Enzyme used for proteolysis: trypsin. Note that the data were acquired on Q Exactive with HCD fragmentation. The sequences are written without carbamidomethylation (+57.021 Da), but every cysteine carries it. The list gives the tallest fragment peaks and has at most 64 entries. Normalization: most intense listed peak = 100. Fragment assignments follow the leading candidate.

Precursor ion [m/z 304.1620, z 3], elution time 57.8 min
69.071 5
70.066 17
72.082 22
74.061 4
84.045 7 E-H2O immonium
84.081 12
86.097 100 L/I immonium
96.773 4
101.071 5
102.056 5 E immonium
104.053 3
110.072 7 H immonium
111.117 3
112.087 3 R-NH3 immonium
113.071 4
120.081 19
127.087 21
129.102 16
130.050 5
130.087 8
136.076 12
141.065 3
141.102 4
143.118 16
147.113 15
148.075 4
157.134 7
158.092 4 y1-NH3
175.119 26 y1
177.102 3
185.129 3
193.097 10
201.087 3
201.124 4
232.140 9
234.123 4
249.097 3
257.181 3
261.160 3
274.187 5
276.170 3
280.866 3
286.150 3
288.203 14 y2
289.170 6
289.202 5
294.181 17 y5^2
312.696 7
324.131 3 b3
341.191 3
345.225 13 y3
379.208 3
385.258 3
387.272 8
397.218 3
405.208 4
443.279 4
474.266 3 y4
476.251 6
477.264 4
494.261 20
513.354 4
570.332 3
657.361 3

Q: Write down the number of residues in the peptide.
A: 8 residues long.

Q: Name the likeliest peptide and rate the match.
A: GEHLEGLR [0.98]

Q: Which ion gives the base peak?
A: m/z: 86.097 | Ion: L/I immonium | Description: the immonium ion of leucine or isoleucine